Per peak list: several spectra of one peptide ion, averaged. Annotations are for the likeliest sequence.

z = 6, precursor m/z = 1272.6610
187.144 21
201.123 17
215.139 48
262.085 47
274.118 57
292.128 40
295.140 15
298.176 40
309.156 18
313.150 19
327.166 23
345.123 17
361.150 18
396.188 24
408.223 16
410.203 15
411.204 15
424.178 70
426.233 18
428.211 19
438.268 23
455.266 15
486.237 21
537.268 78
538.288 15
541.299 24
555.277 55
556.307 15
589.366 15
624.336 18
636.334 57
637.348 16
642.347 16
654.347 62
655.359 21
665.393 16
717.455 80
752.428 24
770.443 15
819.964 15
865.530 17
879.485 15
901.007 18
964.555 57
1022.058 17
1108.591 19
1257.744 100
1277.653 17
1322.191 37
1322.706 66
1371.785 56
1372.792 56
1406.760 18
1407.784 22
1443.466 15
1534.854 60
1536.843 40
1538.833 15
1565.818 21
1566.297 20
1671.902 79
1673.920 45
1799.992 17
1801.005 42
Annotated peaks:
717.455  y6
1257.744  y11
1371.785  y12 +N
1534.854  y13 +Y
1671.902  y14 +H
1799.992  y15 +K
964.555  y16++ +K
1022.058  y17++ +D
1322.191  y21++
1406.760  y35+++
555.277  b6
654.347  b7 +V
879.485  b9 +KP
1108.591  b11 +TQ
1322.706  b13 +TL
1536.843  b15 +TL
408.223  y7-NH3++
424.178  b5-H2O
537.268  b6-H2O
636.334  b7-H2O
187.144  internal-TL-CO
201.123  internal-SL
215.139  internal-TL
262.085  internal-TC[+57.0215]
274.118  internal-FSG-H2O
292.128  internal-FSG
298.176  internal-PSL
309.156  internal-PTQ-H2O
313.150  internal-SGPA
327.166  internal-PTQ
361.150  internal-TAGM
428.211  internal-PTQT
486.237  internal-WLAD
541.299  internal-PTQTL
642.347  internal-PTQTLT
637.348  b7-H2O 13C
655.359  b7 13C
1372.792  y12 13C
Best match: ESGPALVKPTQTLTLTC[+57.0215]TFSGFSLSTAGMSVGWIRQPPGKALEWLADIWWDDKKHYNPSLKDRLTISK (about even)

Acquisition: The experiment used HCD for fragmentation.